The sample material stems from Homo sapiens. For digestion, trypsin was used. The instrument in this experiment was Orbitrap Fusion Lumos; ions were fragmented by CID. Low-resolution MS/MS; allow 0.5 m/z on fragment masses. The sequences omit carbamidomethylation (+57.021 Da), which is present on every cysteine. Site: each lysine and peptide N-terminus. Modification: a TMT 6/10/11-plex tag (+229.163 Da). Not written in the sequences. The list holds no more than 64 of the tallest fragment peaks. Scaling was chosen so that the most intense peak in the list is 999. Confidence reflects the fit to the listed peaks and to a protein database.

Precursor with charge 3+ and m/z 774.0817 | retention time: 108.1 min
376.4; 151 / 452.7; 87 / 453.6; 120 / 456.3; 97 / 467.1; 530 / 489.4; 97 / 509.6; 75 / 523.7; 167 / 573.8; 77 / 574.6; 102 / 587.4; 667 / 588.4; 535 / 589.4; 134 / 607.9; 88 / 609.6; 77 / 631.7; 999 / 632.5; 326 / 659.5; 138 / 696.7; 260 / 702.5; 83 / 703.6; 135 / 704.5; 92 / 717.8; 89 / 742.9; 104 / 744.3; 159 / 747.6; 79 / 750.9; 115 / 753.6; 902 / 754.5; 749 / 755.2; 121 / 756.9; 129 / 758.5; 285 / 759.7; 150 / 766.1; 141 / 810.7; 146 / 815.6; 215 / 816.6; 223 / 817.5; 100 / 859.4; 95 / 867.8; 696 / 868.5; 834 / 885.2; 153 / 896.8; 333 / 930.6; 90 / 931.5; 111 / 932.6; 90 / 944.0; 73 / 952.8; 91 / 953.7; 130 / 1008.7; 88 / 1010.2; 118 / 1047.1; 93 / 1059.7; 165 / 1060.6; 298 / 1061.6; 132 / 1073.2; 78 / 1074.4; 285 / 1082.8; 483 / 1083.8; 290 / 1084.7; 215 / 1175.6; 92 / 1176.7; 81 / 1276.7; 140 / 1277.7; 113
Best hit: KESEITDEDIDGILER
Certainty: 99%
Mods: only the fixed ones
Theoretical neutral mass: 2319.2211 Da
Error: +0.9 ppm
Bond coverage: 9 of 15
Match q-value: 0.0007
From protein: SWI/SNF-related matrix-associated actin-dependent regulator of chromatin subfamily A member 5 (SMARCA5, O60264)
Organism: Homo sapiens
Specificity: one end was not made by the enzyme
Interpreted peaks: [(467.1, "b4++"), (523.7, "b5++"), (573.8, "b6++"), (587.4, "y5+"), (631.7, "b7++"), (702.5, "y6+"), (753.6, "b9++"), (815.6, "y7+"), (867.8, "b11++ or y15++"), (930.6, "y8+"), (952.8, "b13++"), (1059.7, "y9+")]